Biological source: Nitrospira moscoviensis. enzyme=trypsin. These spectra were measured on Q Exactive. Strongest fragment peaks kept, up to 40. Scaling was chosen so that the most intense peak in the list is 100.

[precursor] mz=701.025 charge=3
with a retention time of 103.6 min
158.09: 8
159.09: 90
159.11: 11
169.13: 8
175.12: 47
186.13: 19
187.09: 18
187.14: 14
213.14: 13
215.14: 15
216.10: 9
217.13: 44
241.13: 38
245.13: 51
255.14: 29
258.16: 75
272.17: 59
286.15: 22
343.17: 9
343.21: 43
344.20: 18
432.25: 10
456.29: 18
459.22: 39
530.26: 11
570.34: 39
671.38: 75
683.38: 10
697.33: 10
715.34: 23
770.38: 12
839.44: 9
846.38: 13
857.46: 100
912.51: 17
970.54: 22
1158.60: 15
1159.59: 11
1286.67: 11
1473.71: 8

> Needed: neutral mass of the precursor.
Result 2100.053 Da; calc: (m/z − 1.00728) × 3.

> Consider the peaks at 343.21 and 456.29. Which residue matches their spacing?
The interval measures 113.08 and matches leucine or isoleucine (L/I), residue mass 113.08.

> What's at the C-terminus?
Arginine (R).

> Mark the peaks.
158.09,y1-NH3
159.09,imm(W)
175.12,y1
216.10,int(TN)
217.13,int(PF-CO)
245.13,int(PF)
255.14,y2-NH3
258.16,a2
272.17,y2
286.15,b2
343.21,y3
344.20,int(VPF)
456.29,y4
459.22,int(PFVD)
530.26,int(PFVDA)
570.34,y5
671.38,y6
839.44,y7-H2O
857.46,y7
970.54,y8
1158.60,y10
1286.67,y12

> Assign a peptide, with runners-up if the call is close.
WVPFVDAGAGMIWTNLAPR
Confidence: high

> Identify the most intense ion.
The m/z 857.46 peak is y7, meaning the last 7 residues (WTNLAPR), charge 1+.

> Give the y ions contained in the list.
y1, y2, y3, y4, y5, y6, y7, y8, y10 and y12.